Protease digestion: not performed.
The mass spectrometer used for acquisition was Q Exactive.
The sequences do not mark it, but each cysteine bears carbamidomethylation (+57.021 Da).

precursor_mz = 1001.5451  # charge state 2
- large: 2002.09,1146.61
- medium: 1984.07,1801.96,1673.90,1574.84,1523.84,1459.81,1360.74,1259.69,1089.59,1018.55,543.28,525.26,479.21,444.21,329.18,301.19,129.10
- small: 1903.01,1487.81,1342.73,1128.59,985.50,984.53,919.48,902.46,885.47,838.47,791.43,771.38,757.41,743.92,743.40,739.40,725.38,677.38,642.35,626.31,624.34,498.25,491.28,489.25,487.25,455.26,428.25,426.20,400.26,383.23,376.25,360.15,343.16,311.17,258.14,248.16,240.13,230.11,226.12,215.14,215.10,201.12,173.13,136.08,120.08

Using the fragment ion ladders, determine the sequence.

Precursor: m/z 1001.5451; charge: 2+; neutral mass: 2001.076 Da.

y series, read from the C-terminus, beginning at water plus a proton (19.018):
y2 248.16: +229.14 = possibly K + T (order not shown)
y3 376.25: +128.09 = K
y4 491.28: +115.03 = D
y6 677.38: +186.10 = possibly S + V (order not shown)
y7 791.43: +114.05 = N
y8 919.48: +128.05 = Q
y9 1018.55: +99.07 = V
y10 1089.59: +71.04 = A
y11 1146.61: +57.02 = G
y12 1259.69: +113.08 = L/I
y13 1360.74: +101.05 = T
y14 1459.81: +99.07 = V
y15 1574.84: +115.03 = D
y16 1673.90: +99.06 = V
y ion 1801.96: +128.06 = possibly Q, or A + G (order not shown)
y ion 1903.01: +101.05 = T
MH+ minus the last y ion: 99.07 = V

b-ion series, N-terminus onward, starting at 1.007 (a proton):
b2 201.12: +200.11 = possibly L/I + S, or T + V (order not shown)
b3 258.14: +57.02 = G
b4 329.18: +71.04 = A
b5 428.25: +99.07 = V
b6 543.28: +115.03 = D
b7 642.35: +99.07 = V
b8 743.40: +101.05 = T
b ion 984.53: +241.13 = possibly L/I + Q (order not shown)

Partial sequence: VTGAVDVTLGAVQN[186.10 Da]DK[229.14 Da]. L stands for leucine or isoleucine, which have the same mass.

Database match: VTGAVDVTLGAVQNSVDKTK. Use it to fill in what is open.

Gap 186.10 -> SV (186.100)
Gap 229.14 -> TK (229.143)
The peptide's calculated mass is 2001.074 Da.

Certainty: 0.99
Identified fragments:
m/z 248.16: y2
m/z 376.25: y3
m/z 491.28: y4
m/z 677.38: y6
m/z 791.43: y7
m/z 919.48: y8
m/z 1018.55: y9
m/z 1089.59: y10
m/z 1146.61: y11
m/z 1259.69: y12
m/z 1360.74: y13
m/z 1459.81: y14
m/z 1574.84: y15
m/z 1673.90: y16
m/z 1801.96: y18
m/z 1903.01: y19
m/z 201.12: b2
m/z 258.14: b3
m/z 329.18: b4
m/z 428.25: b5
m/z 543.28: b6
m/z 642.35: b7
m/z 743.40: b8
m/z 984.53: b11
m/z 129.10: y1-H2O
m/z 902.46: y8-NH3
m/z 1342.73: y13-H2O
m/z 240.13: b3-H2O
m/z 311.17: b4-H2O
m/z 525.26: b6-H2O
m/z 624.34: b7-H2O
m/z 725.38: b8-H2O
m/z 838.47: b9-H2O
m/z 173.13: a2
m/z 301.19: a4
m/z 400.26: a5
m/z 2002.09: p
m/z 215.10: internal-VD
m/z 215.14: internal-TL
m/z 230.11: internal-TGA
m/z 343.16: internal-GAVD